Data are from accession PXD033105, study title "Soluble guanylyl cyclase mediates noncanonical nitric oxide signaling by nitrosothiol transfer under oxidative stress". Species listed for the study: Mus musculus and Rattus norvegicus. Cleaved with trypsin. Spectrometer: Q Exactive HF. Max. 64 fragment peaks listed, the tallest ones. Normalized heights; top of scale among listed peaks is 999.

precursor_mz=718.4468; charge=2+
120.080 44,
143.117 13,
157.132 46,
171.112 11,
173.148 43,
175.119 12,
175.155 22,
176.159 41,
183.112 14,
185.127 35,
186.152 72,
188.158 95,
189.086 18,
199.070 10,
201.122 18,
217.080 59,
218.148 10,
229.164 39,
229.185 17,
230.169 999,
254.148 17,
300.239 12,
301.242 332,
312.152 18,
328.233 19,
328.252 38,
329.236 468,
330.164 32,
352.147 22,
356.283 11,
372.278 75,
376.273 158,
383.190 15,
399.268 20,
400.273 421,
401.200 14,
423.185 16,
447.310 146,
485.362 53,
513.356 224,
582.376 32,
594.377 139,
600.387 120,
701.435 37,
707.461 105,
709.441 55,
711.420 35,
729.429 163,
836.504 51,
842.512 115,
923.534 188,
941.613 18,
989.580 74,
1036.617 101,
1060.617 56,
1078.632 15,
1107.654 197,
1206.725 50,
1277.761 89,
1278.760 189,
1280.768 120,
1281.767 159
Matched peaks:
y1: 376.27
y2: 447.31
y3: 594.38
y4: 707.46
y5: 836.50
y6: 923.53
y7: 1036.62
y8: 1107.65
b1: 329.24
b2: 400.27
b3: 513.36
b4: 600.39
b5: 729.43
b6: 842.51
b7: 989.58
b8: 1060.62
b4-H2O: 582.38
b5-H2O: 711.42
a1: 301.24
a2: 372.28
a3: 485.36
a5: 701.44
p-H2O²⁺: 709.44
internal AI-CO: 157.13
internal IS-H2O: 183.11
internal AI: 185.13
internal SE-CO: 189.09
internal SE-H2O: 199.07
internal IS: 201.12
internal SE: 217.08
internal ISE-H2O: 312.15
internal ISE: 330.16
internal AISE: 401.20
imm F: 120.08
whole tag: 230.17
Peptide matches:
* [+229.1629]-VAISELFAK[+229.1629] - high, 99%
Modified residues: a TMT 6/10/11-plex tag on the N-terminus and a TMT 6/10/11-plex tag on K9
Calculated monoisotopic mass: 1434.8852 Da
Error: -4.3 ppm
Backbone bonds with an ion: 8 of 8
Taxon: Rattus norvegicus
Order not fixed by the main ion series: none